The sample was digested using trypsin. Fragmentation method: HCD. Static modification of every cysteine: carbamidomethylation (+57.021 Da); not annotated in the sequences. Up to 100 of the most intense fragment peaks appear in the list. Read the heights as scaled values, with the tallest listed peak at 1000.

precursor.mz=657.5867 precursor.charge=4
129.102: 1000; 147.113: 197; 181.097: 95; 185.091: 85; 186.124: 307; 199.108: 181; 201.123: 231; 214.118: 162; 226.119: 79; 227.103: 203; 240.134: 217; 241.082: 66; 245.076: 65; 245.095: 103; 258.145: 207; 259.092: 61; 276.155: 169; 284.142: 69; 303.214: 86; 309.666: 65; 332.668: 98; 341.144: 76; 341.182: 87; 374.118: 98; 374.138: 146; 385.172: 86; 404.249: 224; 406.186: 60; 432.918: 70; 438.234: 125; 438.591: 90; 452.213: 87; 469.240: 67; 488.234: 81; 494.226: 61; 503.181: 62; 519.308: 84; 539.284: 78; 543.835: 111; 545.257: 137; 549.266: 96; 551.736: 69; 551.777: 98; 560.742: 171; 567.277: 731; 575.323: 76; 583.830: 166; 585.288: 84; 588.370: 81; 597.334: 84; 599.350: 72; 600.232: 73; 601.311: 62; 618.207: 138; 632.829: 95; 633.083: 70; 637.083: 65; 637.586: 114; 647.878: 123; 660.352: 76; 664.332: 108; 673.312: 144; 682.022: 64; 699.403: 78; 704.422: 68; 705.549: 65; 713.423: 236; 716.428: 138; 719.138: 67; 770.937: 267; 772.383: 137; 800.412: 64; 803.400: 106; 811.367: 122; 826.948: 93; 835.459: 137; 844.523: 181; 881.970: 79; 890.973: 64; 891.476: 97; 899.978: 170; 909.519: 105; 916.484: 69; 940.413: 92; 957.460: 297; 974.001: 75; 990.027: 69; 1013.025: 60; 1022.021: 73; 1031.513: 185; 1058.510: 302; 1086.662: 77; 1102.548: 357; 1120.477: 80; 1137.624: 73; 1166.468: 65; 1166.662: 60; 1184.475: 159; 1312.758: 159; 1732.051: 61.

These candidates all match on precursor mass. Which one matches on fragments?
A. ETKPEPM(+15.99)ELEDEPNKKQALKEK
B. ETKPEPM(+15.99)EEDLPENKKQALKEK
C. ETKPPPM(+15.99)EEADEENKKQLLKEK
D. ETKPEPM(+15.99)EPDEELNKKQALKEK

Select B (ETKPEPM(+15.99)EEDLPENKKQALKEK).

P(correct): 99%
Matched peaks:
129.102 y1-H2O
147.113 y1
258.145 y2-H2O
276.155 y2
284.142 b5-H2O^2
332.668 b6-H2O^2
341.144 int(PEN)
341.182 b3-H2O
374.118 int(EED)
374.138 int(EPM(+15.99))
404.249 y3
406.186 b7-H2O^2
438.234 b4-H2O
469.240 int(PENK)
503.181 int(EPM(+15.99)E)
543.835 y9^2
567.277 b5-H2O
585.288 b5
588.370 y5
597.334 int(PENKK)
599.350 y10-H2O^2
600.232 int(PEPM(+15.99)E)
618.207 int(PM(+15.99)EED)
647.878 y11-H2O^2
664.332 b6-H2O
699.403 y6-NH3
704.422 y12-H2O^2
713.423 y12^2
716.428 y6
770.937 y13^2
811.367 b7-H2O
826.948 y14-NH3^2
835.459 y14^2
844.523 y7
890.973 y15-H2O^2
891.476 y15-H2O^2+i
899.978 y15^2
940.413 b8-H2O
990.027 y17-CH4SO^2
1013.025 y17-H2O^2
1022.021 y17^2
1086.662 y9
1184.475 b10-H2O
1312.758 y11